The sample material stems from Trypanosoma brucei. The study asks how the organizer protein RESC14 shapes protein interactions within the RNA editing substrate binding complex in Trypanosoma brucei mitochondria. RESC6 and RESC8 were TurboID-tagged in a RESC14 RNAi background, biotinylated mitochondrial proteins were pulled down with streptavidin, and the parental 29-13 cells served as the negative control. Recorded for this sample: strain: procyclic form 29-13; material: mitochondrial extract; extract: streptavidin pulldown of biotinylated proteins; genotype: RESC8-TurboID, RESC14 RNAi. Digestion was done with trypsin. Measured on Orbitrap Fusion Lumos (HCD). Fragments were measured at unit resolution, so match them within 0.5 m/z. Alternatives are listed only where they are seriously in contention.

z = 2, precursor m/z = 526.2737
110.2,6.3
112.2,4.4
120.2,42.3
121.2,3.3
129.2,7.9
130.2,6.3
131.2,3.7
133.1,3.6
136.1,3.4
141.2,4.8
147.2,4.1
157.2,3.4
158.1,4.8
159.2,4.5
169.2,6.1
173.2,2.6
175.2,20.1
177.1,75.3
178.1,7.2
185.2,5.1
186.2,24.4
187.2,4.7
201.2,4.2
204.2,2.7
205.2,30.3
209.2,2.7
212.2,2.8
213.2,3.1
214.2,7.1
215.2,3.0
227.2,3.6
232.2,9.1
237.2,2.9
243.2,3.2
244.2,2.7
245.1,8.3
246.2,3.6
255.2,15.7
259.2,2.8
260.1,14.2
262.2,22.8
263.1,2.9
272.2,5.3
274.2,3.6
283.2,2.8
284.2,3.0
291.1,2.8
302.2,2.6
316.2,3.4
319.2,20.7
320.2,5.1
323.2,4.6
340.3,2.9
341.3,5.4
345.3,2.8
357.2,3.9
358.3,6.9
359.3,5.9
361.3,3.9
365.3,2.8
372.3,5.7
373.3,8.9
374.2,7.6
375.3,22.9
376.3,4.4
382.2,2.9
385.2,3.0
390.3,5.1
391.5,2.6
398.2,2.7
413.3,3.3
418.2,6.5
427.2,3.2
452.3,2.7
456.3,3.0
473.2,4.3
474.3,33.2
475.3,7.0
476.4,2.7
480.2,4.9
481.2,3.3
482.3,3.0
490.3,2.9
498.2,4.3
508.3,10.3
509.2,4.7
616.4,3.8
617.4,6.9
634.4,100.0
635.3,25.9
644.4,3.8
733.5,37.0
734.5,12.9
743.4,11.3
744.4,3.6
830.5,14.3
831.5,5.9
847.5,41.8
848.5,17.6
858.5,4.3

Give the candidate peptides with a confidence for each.
GFNVC(cam)VISR - secure

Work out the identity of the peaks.
y1+ (175.2) | y2+ (262.2) | y3+ (375.3) | y4+ (474.3) | y5+ (634.4) | y6+ (733.5) | y7+ (847.5) | b2+ (205.2) | b3+ (319.2) | b4+ (418.2) | y1-H2O+ (157.2) | y1-NH3+ (158.1) | y2-NH3+ (245.1) | y5-NH3+ (617.4) | y7-NH3+ (830.5) | b3-NH3+ (302.2) | a2+ (177.1) | imm F (120.2) | y3+ M+1 (376.3) | y4+ M+1 (475.3) | y5+ M+1 (635.3) | y6+ M+1 (734.5) | y7-NH3+ M+1 (831.5) | y7+ M+1 (848.5)

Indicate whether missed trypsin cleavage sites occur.
None were missed.

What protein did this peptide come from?
Short-chain dehydrogenase, putative (Tb05.30H13.140, Q57VE2), residues 70 to 78.

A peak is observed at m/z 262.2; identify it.
m/z 262.2 corresponds to y2+, i.e. the last 2 residues (SR), charge 1+.